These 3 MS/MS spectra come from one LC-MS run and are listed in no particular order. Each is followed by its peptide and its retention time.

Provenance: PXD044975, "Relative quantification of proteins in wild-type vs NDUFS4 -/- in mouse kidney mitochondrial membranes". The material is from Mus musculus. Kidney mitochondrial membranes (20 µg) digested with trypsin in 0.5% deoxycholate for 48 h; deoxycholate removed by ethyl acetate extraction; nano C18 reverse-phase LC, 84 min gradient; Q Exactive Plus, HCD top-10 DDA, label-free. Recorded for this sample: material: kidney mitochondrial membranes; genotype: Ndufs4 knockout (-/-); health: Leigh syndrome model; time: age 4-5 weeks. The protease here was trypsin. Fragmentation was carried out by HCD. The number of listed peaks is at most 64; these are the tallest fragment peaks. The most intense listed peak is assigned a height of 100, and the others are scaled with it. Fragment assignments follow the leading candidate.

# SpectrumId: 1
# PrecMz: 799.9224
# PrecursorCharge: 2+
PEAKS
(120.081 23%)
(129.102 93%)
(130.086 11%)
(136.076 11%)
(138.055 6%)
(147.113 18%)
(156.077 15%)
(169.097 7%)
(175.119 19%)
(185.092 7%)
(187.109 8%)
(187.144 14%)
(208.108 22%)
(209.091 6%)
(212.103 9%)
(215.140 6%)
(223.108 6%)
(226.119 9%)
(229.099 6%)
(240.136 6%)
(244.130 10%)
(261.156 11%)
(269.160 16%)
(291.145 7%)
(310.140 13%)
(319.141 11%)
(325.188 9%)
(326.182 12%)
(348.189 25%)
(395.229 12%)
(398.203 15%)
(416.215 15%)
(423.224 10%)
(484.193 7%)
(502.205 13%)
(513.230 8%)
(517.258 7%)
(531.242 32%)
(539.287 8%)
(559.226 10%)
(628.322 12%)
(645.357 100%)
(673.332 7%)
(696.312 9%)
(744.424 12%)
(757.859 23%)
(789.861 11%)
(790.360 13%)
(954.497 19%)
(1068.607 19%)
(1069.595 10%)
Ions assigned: 147.113: y1 +K | 261.156: y2 +N | 348.189: y3 +S | 645.357: y6 +PSI | 744.424: y7 +V | 1068.607: y10 +PNL | 416.215: b4 | 531.242: b5 +D | 954.497: b9 | 129.102: y1-H2O | 130.086: y1-NH3 | 244.130: y2-NH3 | 269.160: b3-H2O | 398.203: b4-H2O | 513.230: b5-H2O | 185.092: internal PS | 212.103: internal PN | 325.188: internal PNL
Peptide: GTKEDPNLVPSISNK - 99%
tR = 28.4 min

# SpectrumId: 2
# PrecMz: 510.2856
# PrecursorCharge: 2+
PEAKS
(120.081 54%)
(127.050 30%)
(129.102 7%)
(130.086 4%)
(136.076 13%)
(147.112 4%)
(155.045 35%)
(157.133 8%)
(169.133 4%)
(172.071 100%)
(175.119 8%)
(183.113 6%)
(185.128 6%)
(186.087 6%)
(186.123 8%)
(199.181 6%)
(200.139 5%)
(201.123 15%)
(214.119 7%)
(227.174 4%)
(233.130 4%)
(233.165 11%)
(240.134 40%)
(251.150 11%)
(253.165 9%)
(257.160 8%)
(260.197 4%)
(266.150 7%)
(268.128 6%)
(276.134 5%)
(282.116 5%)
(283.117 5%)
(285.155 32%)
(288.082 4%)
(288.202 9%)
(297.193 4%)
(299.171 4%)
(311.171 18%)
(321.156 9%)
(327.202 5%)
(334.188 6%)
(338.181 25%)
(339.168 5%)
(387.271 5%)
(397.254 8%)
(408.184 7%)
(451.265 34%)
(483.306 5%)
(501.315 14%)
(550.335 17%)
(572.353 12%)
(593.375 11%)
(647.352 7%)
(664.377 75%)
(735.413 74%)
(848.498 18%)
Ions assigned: 338.181: y2 +RY | 451.265: y3 +I | 550.335: y4 +V | 664.377: y5 +N | 735.413: y6 +A | 848.498: y7 +L | 172.071: b2 +GN | 285.155: b3 +L | 321.156: y2-NH3 | 647.352: y5-NH3 | 155.045: b2-NH3 | 268.128: b3-NH3 | 339.168: b4-NH3 | 257.160: a3 | 157.133: internal LA-CO | 185.128: internal LA | 186.087: internal AN | 186.123: internal NV-CO | 214.119: internal NV | 299.171: internal NLA | 327.202: internal NVI | 483.306: internal NVIR | 136.076: imm. Y
Peptide: GNLANVIRY - 99%
tR = 38.5 min

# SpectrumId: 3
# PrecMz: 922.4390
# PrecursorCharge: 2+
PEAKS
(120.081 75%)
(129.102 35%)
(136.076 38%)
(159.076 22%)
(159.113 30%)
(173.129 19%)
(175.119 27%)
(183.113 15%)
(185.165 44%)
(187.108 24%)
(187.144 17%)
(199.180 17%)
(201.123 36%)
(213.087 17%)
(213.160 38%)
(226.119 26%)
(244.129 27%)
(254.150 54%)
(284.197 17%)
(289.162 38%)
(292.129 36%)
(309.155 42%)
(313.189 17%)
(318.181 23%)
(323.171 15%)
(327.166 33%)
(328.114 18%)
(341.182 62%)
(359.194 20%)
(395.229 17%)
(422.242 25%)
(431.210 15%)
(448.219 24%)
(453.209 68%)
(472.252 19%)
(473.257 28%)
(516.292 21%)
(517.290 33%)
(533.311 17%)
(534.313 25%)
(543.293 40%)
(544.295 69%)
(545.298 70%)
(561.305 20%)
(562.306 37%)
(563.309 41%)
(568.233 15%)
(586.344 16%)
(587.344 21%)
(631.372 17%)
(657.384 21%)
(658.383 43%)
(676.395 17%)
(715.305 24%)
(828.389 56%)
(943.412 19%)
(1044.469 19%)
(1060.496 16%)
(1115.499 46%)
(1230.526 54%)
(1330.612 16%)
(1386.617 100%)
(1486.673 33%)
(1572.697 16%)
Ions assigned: 453.209: y3 +RYD | 568.233: y4 +D | 715.305: y5 +F | 828.389: y6 +L | 943.412: y7 +D | 1044.469: y8 +T | 1115.499: y9 +A | 1230.526: y10 +D | 1386.617: y12 +GV | 159.076: b2 +GT | 359.194: b4 +IS | 254.150: b3-H2O | 341.182: b4-H2O | 226.119: internal SVG-H2O | 244.129: internal SVG | 120.081: imm. F | 136.076: imm. Y
Peptide: GTISVGVDATDLFDRYD - 99%
tR = 57.0 min